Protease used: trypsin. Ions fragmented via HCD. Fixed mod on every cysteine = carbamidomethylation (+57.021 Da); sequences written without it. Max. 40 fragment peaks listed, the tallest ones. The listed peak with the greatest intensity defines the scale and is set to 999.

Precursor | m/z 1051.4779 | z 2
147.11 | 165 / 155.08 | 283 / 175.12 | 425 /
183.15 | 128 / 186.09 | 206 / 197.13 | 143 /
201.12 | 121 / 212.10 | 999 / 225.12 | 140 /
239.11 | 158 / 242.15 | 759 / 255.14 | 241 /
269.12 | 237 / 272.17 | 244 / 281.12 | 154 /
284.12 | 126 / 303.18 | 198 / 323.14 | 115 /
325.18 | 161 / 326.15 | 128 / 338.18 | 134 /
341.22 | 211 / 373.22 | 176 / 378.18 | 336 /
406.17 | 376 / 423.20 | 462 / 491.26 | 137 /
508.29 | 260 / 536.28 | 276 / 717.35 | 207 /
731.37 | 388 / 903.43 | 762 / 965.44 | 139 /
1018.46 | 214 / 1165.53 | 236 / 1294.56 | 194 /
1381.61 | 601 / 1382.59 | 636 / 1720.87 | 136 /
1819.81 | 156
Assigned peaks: 175.12 = y1 +R, 272.17 = y2 +P, 373.22 = y3 +T, 717.35 = y7, 903.43 = y8 +W, 1018.46 = y9 +D, 1165.53 = y10 +F, 1294.56 = y11 +E, 1381.61 = y12 +S, 1819.81 = y17, 186.09 = b2 +AN, 323.14 = b4-NH3, 255.14 = a3, 212.10 = PGG internal, 269.12 = NPG internal, 325.18 = PNI internal, 326.15 = NPGG internal, 423.20 = PGGPN internal, 536.28 = PGGPNI internal
Hits:
  ANPGGPNISEFDWGTGETPR - 0.99
Modifications: none | Elemental formula: C91H132N26O32 | Monoisotopic mass: 2100.9501 Da | Precursor mass error: -4.2 ppm | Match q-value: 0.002 | Measured neutral mass: 2100.941 Da | Stretches of unproven order: A1-N2, G4-I8, G14-E17